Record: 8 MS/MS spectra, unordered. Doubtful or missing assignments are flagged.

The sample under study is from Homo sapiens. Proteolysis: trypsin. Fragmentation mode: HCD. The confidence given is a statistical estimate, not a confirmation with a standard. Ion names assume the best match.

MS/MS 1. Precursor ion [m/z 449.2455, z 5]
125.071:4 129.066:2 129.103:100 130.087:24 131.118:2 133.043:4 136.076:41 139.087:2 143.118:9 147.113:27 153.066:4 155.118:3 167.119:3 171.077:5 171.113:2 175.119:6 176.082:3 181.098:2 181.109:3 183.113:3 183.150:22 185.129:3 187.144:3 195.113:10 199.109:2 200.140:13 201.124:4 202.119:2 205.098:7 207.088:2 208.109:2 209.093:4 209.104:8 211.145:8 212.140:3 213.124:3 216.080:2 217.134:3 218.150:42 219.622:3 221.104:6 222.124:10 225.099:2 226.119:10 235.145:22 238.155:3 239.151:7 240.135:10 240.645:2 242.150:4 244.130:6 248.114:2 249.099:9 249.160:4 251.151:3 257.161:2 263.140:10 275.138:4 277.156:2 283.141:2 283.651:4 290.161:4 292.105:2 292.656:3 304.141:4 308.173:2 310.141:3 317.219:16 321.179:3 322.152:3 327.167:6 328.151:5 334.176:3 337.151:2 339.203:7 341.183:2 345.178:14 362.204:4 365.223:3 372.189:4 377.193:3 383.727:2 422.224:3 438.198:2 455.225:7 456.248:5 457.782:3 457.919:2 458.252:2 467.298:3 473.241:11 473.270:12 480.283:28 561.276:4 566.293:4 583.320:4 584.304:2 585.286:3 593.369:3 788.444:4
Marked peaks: [(129.10, "y1-H2O"), (130.09, "y1-NH3"), (133.04, "imm(C(cam))"), (136.08, "imm(Y)"), (147.11, "y1"), (200.14, "y2-H2O"), (201.12, "y2-NH3"), (212.14, "b2-H2O"), (213.12, "b2-NH3"), (218.15, "y2"), (240.65, "y4++"), (292.66, "b5-NH3++"), (304.14, "internal-PSH-H2O"), (317.22, "y3"), (322.15, "internal-PSH"), (327.17, "b3-H2O"), (328.15, "b3-NH3"), (334.18, "internal-YVA"), (339.20, "internal-QPL"), (341.18, "b6-NH3++"), (345.18, "b3"), (372.19, "internal-DKQ"), (456.25, "b4-NH3"), (467.30, "internal-KQPL"), (473.27, "b4"), (480.28, "y4"), (583.32, "b5-H2O"), (584.30, "b5-NH3"), (593.37, "y5")]
First choice: KTDKQPLQKPSHC[Carbamidomethyl]TIYVAK
Confidence: 0.90
Elemental formula: C99H164N28O29S
Calculated monoisotopic mass: 2241.1940 Da
Backbone bonds with an ion: 7 of 18
Precursor neutral mass: 2241.191 Da
Order not shown by the fragments: K1-D3, Q5-T14

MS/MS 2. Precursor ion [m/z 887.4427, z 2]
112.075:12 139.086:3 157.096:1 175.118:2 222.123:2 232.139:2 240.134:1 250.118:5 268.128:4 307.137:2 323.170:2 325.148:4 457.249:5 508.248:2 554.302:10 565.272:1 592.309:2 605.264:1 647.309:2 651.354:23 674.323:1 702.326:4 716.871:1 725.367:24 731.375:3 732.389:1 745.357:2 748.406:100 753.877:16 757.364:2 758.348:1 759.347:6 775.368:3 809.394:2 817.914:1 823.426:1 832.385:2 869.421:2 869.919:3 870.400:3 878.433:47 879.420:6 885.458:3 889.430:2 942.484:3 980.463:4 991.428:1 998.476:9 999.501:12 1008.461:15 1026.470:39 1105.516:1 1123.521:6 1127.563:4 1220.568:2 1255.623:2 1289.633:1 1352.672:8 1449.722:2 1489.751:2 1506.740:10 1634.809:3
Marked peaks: [(112.08, "a1"), (175.12, "y1"), (232.14, "y2"), (240.13, "a2"), (250.12, "b2-H2O"), (268.13, "b2"), (307.14, "b3-H2O"), (323.17, "internal-PPQ"), (325.15, "b3"), (457.25, "y4"), (508.25, "internal-PPQQG"), (554.30, "y5"), (565.27, "internal-PPQQGG"), (647.31, "b6"), (651.35, "y6"), (725.37, "y14++"), (731.38, "y7-NH3"), (745.36, "y15-NH3++"), (748.41, "y7"), (753.88, "y15++"), (757.36, "b7-H2O"), (758.35, "b7-NH3"), (775.37, "b7"), (809.39, "y16-NH3++"), (817.91, "y16++"), (832.39, "b8"), (878.43, "prec-H2O++"), (885.46, "y8"), (942.48, "y9"), (998.48, "a10"), (999.50, "y10"), (1008.46, "b10-H2O"), (1026.47, "b10"), (1105.52, "b11-H2O"), (1123.52, "b11"), (1127.56, "y11"), (1220.57, "b12"), (1255.62, "y12"), (1352.67, "y13"), (1449.72, "y14"), (1506.74, "y15"), (1634.81, "y16")]
First choice: [Acetyl]-PQGPPQQGGHPPPPQGR
Confidence: 0.99
Elemental formula: C77H116N26O23
Calculated monoisotopic mass: 1772.8707 Da
Backbone bonds with an ion: 15 of 16
Precursor neutral mass: 1772.871 Da
Order not shown by the fragments: P14-Q15

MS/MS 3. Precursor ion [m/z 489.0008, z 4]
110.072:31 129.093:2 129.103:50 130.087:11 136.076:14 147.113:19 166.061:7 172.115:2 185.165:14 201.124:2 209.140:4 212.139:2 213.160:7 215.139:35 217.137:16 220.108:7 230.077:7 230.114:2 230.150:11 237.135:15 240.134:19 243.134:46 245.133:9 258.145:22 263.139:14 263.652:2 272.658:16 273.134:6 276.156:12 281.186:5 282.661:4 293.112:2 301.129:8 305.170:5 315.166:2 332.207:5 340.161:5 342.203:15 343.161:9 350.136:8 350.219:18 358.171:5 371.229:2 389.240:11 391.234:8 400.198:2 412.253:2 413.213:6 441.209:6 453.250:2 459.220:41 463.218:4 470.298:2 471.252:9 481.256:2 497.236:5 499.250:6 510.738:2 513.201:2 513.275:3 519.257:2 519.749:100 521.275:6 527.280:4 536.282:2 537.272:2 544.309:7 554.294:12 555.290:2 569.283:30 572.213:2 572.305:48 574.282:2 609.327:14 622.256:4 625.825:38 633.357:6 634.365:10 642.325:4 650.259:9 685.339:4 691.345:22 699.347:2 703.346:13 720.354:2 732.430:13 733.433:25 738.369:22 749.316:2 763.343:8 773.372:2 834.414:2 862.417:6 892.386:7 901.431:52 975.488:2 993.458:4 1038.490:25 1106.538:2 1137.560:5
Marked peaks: [(110.07, "imm(H)"), (129.10, "y1-H2O"), (130.09, "y1-NH3"), (136.08, "imm(Y)"), (147.11, "y1"), (185.17, "internal-LV-CO"), (209.14, "internal-VH-CO"), (212.14, "b2-H2O"), (213.16, "internal-LV"), (215.14, "internal-LE-CO"), (217.14, "internal-LM-CO"), (230.08, "internal-GGD"), (230.11, "b5++"), (230.15, "b2"), (237.14, "internal-VH"), (243.13, "internal-LE"), (245.13, "internal-LM"), (258.15, "y2-H2O"), (273.13, "internal-HY-CO"), (276.16, "y2"), (293.11, "internal-YE"), (301.13, "internal-HY"), (343.16, "internal-GGDL"), (350.14, "internal-YEG"), (350.22, "internal-LVH"), (358.17, "internal-KGGD"), (371.23, "y3-H2O"), (389.24, "y3"), (400.20, "internal-VHY"), (441.21, "b5-H2O"), (459.22, "b5"), (463.22, "internal-EGYL"), (510.74, "y8-H2O++"), (513.20, "internal-YEGY"), (519.75, "y8++"), (537.27, "y13+++"), (544.31, "a6"), (554.29, "b6-H2O"), (569.28, "y9++"), (572.31, "b6"), (609.33, "y5"), (625.83, "y10++"), (685.34, "b7-H2O"), (691.35, "y11++"), (703.35, "b7"), (720.35, "y6-H2O"), (738.37, "y6"), (862.42, "y15++"), (901.43, "y7"), (1038.49, "y8"), (1137.56, "y9")]
First choice: TKGGDLMLVHYEGYLEK
Confidence: 0.99
Elemental formula: C88H137N21O27S
Calculated monoisotopic mass: 1951.9713 Da
Backbone bonds with an ion: 13 of 16
Precursor neutral mass: 1951.974 Da
Order not shown by the fragments: T1-K2, G13-Y14

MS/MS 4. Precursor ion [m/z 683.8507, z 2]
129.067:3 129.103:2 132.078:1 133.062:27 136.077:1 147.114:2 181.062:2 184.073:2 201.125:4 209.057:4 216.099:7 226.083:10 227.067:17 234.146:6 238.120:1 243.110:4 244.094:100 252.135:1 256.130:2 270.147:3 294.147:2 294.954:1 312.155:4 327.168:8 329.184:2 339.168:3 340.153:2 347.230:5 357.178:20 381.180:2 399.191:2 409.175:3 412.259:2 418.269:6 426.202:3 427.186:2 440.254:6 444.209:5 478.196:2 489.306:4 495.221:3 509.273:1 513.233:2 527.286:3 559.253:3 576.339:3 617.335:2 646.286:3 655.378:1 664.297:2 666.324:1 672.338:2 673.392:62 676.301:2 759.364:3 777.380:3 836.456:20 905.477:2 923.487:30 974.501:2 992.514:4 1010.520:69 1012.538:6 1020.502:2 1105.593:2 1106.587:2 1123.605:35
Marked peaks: [(129.10, "y1-H2O"), (136.08, "imm(Y)"), (147.11, "y1"), (201.13, "internal-LS"), (216.10, "a2"), (226.08, "b2-H2O"), (227.07, "b2-NH3"), (234.15, "y2"), (238.12, "internal-PSA-H2O"), (244.09, "b2"), (256.13, "internal-PSA"), (327.17, "internal-PSAA"), (329.18, "a3"), (339.17, "b3-H2O"), (340.15, "b3-NH3"), (347.23, "y3"), (357.18, "b3"), (418.27, "y4"), (426.20, "b4-H2O"), (427.19, "b4-NH3"), (440.25, "internal-PSAAL"), (444.21, "b4"), (489.31, "y5"), (513.23, "b5-H2O"), (527.29, "internal-PSAALS"), (576.34, "y6"), (617.34, "y12-H2O++"), (655.38, "y7-H2O"), (673.39, "y7"), (676.30, "b6-H2O"), (836.46, "y8"), (905.48, "y9-H2O"), (923.49, "y9"), (992.51, "y10-H2O"), (1010.52, "y10"), (1105.59, "y11-H2O"), (1106.59, "y11-NH3"), (1123.61, "y11")]
First choice: N[Deamidated]QLSSYPSAALSK
Confidence: 0.60
Other contenders: NQ[Deamidated]LSSYPSAALSK (prob. 0.35)
The doubt is over which residue is modified.
Precursor neutral mass: 1365.687 Da

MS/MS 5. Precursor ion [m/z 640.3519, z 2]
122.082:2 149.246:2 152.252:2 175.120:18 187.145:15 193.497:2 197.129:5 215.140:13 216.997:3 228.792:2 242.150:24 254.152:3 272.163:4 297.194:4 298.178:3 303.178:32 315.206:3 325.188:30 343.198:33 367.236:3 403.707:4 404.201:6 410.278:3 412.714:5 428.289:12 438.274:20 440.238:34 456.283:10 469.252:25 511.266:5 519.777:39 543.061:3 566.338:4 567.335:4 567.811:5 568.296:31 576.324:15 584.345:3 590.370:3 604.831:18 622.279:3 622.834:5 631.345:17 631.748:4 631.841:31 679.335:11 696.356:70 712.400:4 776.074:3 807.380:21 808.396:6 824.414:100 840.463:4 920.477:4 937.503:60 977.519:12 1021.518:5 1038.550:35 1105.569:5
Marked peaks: [(175.12, "y1"), (187.15, "internal-LT-CO"), (197.13, "internal-LT-H2O"), (215.14, "internal-LT"), (242.15, "b3"), (254.15, "internal-GLT-H2O"), (272.16, "internal-GLT"), (303.18, "y2"), (315.21, "a4"), (325.19, "b4-H2O"), (343.20, "b4"), (404.20, "y6-NH3++"), (412.71, "y6++"), (428.29, "a5"), (438.27, "b5-H2O"), (440.24, "y3"), (456.28, "b5"), (469.25, "y7++"), (511.27, "y8-NH3++"), (519.78, "y8++"), (566.34, "b6-H2O"), (567.81, "y9-NH3++"), (568.30, "y4"), (576.32, "y9++"), (584.35, "b6"), (604.83, "y10++"), (631.35, "prec-H2O++"), (631.84, "prec-NH3++"), (679.34, "y5-NH3"), (696.36, "y5"), (712.40, "b7"), (807.38, "y6-NH3"), (824.41, "y6"), (840.46, "b8"), (920.48, "y7-NH3"), (937.50, "y7"), (977.52, "b9"), (1021.52, "y8-NH3"), (1038.55, "y8"), (1105.57, "b10")]
First choice: AGLTLQQQHQR
Confidence: 0.99
Elemental formula: C53H90N20O17
Calculated monoisotopic mass: 1278.6793 Da
Backbone bonds with an ion: 10 of 10
Precursor neutral mass: 1278.689 Da
Order not shown by the fragments: none

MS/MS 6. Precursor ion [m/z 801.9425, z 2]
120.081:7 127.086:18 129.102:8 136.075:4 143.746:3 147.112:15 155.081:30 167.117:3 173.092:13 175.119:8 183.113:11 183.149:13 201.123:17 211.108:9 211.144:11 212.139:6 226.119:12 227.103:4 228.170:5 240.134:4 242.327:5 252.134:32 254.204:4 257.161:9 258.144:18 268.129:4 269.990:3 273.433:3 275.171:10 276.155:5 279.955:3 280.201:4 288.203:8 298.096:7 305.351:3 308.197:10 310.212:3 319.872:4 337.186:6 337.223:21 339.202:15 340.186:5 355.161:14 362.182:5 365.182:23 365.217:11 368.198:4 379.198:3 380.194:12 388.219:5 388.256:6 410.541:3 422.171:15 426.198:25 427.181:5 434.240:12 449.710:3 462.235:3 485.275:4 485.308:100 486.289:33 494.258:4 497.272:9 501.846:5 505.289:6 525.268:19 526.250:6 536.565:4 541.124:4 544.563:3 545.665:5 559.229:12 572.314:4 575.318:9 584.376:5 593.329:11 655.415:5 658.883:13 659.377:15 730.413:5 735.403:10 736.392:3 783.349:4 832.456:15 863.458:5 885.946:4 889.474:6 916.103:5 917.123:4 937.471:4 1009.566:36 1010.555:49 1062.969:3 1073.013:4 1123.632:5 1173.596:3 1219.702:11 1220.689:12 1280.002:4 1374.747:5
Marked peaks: [(129.10, "y1-H2O"), (147.11, "y1"), (201.12, "a2"), (211.11, "b2-H2O"), (252.13, "internal-GPP"), (257.16, "y2-H2O"), (258.14, "a3"), (268.13, "b3-H2O"), (275.17, "y2"), (308.20, "internal-PPL"), (310.21, "internal-VPL"), (339.20, "internal-PLQ"), (340.19, "internal-LPQ[Deamidated]"), (365.18, "b4-H2O"), (365.22, "internal-GPPL"), (388.26, "y3"), (427.18, "internal-PQ[Deamidated]EA"), (462.24, "b5-H2O"), (485.31, "y4"), (497.27, "y9-NH3++"), (526.25, "internal-PQ[Deamidated]EAV"), (575.32, "b6-H2O"), (584.38, "y5"), (593.33, "b6"), (655.42, "y6"), (659.38, "y12++"), (1010.56, "y9"), (1123.63, "y10"), (1220.69, "y11"), (1374.75, "y13")]
First choice: EVGPPLPQ[Deamidated]EAVPLQK
Confidence: 0.95
Elemental formula: C73H119N17O23
Calculated monoisotopic mass: 1601.8665 Da
Backbone bonds with an ion: 11 of 14
Precursor neutral mass: 1601.870 Da
Order not shown by the fragments: E1-V2, P7-E9

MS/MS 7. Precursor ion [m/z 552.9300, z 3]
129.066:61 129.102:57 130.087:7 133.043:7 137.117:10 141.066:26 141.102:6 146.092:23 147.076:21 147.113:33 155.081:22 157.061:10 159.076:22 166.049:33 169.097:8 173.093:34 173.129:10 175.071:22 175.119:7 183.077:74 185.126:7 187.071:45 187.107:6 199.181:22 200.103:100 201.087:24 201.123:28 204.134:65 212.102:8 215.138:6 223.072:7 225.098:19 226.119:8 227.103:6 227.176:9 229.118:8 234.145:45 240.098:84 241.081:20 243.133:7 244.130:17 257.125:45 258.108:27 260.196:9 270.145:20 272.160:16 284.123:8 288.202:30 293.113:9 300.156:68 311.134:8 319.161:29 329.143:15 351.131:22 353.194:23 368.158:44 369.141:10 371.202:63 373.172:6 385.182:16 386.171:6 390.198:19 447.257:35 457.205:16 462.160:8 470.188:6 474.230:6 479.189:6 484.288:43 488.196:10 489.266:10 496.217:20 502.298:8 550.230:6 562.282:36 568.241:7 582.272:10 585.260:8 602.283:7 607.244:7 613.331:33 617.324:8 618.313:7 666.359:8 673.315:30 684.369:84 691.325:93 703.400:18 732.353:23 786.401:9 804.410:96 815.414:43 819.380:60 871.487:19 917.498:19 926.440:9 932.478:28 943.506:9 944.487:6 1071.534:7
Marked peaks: [(129.10, "y1-H2O"), (130.09, "y1-NH3"), (147.11, "y1"), (183.08, "b2-NH3"), (200.10, "b2"), (234.15, "y2"), (311.13, "b3-H2O"), (329.14, "b3"), (353.19, "y3-H2O"), (371.20, "y3"), (385.18, "internal-QQQ"), (457.21, "b4"), (484.29, "y4"), (568.24, "b5-NH3"), (585.26, "b5"), (613.33, "y5"), (666.36, "y6-H2O"), (684.37, "y6"), (815.41, "y7"), (926.44, "y8-NH3"), (1071.53, "y9")]
First choice: AQEQQQQMAELHSK picked at isotope +1
Confidence: 0.85
Other contenders: another sequence or form (prob. 0.15)
Elemental formula: C67H110N22O25S
Calculated monoisotopic mass: 1654.7733 Da
Backbone bonds with an ion: 11 of 13
Precursor neutral mass: 1655.768 Da (M+1 peak)
Order not shown by the fragments: A1-Q2

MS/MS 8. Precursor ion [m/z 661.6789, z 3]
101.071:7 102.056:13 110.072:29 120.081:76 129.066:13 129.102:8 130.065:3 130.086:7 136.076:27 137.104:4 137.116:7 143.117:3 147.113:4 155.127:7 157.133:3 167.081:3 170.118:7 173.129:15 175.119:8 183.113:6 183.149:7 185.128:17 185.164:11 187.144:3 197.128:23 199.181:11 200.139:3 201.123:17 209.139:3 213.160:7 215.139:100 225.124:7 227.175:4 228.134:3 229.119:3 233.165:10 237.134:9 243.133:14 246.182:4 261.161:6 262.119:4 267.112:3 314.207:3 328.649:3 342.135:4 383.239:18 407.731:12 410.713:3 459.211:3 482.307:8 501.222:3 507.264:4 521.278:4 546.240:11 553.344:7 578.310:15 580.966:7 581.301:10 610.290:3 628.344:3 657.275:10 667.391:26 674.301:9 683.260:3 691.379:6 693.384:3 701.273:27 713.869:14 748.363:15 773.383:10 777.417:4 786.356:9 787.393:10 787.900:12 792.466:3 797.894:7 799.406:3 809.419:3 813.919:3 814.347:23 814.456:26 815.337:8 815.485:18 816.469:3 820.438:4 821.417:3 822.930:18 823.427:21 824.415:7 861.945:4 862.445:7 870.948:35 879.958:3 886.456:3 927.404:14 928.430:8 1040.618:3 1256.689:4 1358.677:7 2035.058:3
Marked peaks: [(102.06, "a1"), (110.07, "imm(H)"), (120.08, "imm(F)"), (129.10, "y1-H2O"), (130.09, "y1-NH3"), (147.11, "y1"), (199.18, "internal-LI-CO"), (209.14, "internal-VH-CO"), (215.14, "a2"), (225.12, "b2-H2O"), (227.18, "internal-LI"), (233.17, "internal-IF-CO"), (237.13, "internal-VH"), (243.13, "b2"), (246.18, "y2"), (261.16, "internal-IF"), (262.12, "internal-FN"), (383.24, "y3"), (407.73, "y7++"), (482.31, "y4"), (553.34, "y5"), (580.97, "y16+++"), (581.30, "y16+++ iso1"), (667.39, "y6"), (814.46, "y7"), (861.95, "y16-H2O++"), (862.45, "y16-H2O++ iso1"), (870.95, "y16++"), (1040.62, "y9"), (1256.69, "y11")]
First choice: EIPN[Deamidated]GNTSELIFNAVHVK
Confidence: 0.80
Other contenders: EIPNGN[Deamidated]TSELIFNAVHVK (prob. 0.15)
The doubt is over which residue is modified.
Precursor neutral mass: 1982.015 Da